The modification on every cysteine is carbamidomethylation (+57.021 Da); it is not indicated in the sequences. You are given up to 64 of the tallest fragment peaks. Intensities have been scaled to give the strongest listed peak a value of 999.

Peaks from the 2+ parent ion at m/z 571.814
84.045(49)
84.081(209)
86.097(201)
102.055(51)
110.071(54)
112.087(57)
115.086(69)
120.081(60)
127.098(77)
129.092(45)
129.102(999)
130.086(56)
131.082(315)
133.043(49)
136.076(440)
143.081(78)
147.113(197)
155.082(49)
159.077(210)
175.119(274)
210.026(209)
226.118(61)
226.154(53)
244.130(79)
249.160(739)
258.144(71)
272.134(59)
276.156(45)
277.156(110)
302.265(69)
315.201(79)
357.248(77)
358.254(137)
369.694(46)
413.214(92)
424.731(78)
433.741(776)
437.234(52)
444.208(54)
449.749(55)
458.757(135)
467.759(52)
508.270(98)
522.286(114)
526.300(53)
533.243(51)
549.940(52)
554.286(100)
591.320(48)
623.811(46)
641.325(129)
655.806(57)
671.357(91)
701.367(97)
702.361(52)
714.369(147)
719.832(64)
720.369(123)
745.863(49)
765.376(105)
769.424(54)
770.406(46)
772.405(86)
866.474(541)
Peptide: YIPKDIHEK
Estimated probability: 0.99
Monoisotopic mass: 1141.6132 Da | Matched intensity: 59% | Protein: Uncharacterized protein (Esi_0008_0151, D7G718) | Residues: 12-20 | Protein's organism: Ectocarpus siliculosus | Order taken from the database: Y1-I2
Ions assigned:
- y1+, 147.113
- y2+, 276.156
- y3+, 413.214
- y4+, 526.300
- y5+, 641.325
- y6+, 769.424
- y7+, 866.474
- y7++, 433.741
- b2+, 277.156
- y1-H2O+, 129.102
- y1-NH3+, 130.086
- y2-H2O+, 258.144
- y7-H2O++, 424.731
- a2+, 249.160
- internal PK, 226.154
- internal KD, 244.130
- internal PKDIHE, 720.369
- imm E-H2O, 84.045
- imm K-NH3, 84.081
- imm L/I, 86.097
- imm E, 102.055
- imm H, 110.071
- imm Y, 136.076

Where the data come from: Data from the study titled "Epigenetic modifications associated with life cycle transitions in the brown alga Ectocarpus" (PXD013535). Sample species: Ectocarpus siliculosus. Conditions of this sample: strain: Ec32; material: histones from isolated nuclei; extract: acid-extracted histones, SDS-PAGE gel band, protease digest. Proteolysis: trypsin. Recorded with HCD fragmentation (instrument: Q Exactive HF-X).